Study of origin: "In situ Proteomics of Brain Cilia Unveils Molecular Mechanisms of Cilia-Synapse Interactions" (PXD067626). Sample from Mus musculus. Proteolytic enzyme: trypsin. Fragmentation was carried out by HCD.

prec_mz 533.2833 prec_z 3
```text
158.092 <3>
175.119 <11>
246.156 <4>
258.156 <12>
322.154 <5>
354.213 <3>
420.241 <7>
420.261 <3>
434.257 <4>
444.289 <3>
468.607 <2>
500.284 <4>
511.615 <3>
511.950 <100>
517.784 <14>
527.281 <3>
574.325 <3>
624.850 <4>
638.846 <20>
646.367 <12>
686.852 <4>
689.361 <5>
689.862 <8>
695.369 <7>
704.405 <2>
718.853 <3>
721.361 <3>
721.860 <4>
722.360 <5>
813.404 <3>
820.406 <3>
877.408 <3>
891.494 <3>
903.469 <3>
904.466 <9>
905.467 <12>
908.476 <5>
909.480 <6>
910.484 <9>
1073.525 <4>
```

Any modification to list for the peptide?
Yes. Modification(s): a TMTpro tag on the N-terminus and oxidation on M9.

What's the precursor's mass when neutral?
Multiplying (m/z − 1.00728) by 3 gives a neutral mass of 1596.828 Da.

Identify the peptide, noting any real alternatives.
#1 (+304.21)-RPYPTDLEM(+15.99)R, probability 99%

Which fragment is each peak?
| m/z | ion |
|---|---|
| 158.092 | y1-NH3 |
| 175.119 | y1 |
| 258.156 | y2-CH4SO |
| 322.154 | y2 |
| 500.284 | y4-CH4SO |
| 511.950 | p-CH4SO³⁺ |
| 517.784 | b6²⁺ |
| 527.281 | p-H2O³⁺ |
| 574.325 | b7²⁺ |
| 638.846 | b8²⁺ |
| 704.405 | b3-NH3 |
| 877.408 | y7 |
| 1073.525 | y9-CH4SO |

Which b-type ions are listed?
b6, b7 and b8.

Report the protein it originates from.
Mediator of RNA polymerase II transcription subunit 4 (Med4, Q9CQA5), residues 174 to 183.